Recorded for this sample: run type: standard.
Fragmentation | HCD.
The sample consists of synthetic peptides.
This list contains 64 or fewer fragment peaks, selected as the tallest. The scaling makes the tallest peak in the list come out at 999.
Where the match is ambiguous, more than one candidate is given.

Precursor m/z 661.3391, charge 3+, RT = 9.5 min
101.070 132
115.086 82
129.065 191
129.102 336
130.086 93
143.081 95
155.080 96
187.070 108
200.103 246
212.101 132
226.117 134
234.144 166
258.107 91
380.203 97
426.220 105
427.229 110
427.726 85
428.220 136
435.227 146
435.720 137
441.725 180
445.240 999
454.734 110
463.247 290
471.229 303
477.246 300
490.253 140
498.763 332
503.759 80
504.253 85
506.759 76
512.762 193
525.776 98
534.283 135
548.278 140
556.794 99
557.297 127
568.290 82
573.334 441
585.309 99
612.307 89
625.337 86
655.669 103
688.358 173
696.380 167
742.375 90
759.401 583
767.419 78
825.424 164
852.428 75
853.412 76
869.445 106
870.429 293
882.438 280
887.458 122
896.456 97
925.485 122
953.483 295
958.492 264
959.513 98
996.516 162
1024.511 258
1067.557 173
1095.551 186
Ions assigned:
234.144  y2
445.240  y4
573.334  y5
688.358  y6
759.401  y7
380.203  y7²⁺
887.458  y8
958.492  y9
129.065  b2
200.103  b3
471.229  b5
568.290  b6
696.380  b7
882.438  b9
441.725  b9²⁺
953.483  b10
477.246  b10²⁺
1024.511  b11
512.762  b11²⁺
1095.551  b12
548.278  b12²⁺
612.307  b13²⁺
129.102  y1-H2O
130.086  y1-NH3
427.229  y4-H2O
428.220  y4-NH3
742.375  y7-NH3
869.445  y8-H2O
870.429  y8-NH3
435.227  y8-H2O²⁺
435.720  y8-NH3²⁺
506.759  y10-NH3²⁺
825.424  y16-H2O²⁺
503.759  b11-H2O²⁺
504.253  b11-NH3²⁺
101.070  a2
925.485  a10
996.516  a11
1067.557  a12
655.669  parent-NH3³⁺
115.086  AA-CO internal
143.081  AA internal
187.070  AD internal
212.101  PN internal
258.107  GEA internal
First choice: AGADRPKGEAAAQADKPNSK
Confidence: 99%
PTMs: none
Elemental formula: C81H136N28O30
Precursor error: -1.1 ppm
Bonds covered: 14 of 19
Precursor neutral mass: 1980.995 Da
Stretches of unproven order: A1-G2, D4-R5, G8-E9, P17-N18, S19-K20